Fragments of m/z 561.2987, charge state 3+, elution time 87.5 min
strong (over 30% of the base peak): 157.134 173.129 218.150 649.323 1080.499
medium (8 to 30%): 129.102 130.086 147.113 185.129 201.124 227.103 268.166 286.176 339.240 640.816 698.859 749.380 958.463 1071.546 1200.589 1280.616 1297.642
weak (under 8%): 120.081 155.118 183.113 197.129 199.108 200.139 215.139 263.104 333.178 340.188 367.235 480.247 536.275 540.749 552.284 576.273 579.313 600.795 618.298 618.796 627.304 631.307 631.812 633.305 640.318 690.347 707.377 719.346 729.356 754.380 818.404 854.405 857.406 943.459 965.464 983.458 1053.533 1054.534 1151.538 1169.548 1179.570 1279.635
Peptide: no peptide assigned
Measured neutral mass: 1680.874 Da

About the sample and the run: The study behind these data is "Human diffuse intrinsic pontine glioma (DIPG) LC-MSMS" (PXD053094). organism=Homo sapiens. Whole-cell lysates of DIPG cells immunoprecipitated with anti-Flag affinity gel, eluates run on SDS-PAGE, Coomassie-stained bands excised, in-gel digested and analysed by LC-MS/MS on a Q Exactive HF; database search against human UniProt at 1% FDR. Conditions of this sample: material: anti-Flag immunoprecipitate from whole-cell lysate; extract: Flag affinity pull-down, SDS-PAGE gel bands. Protein cleavage by trypsin. Instrument = Q Exactive HF; fragmentation = HCD.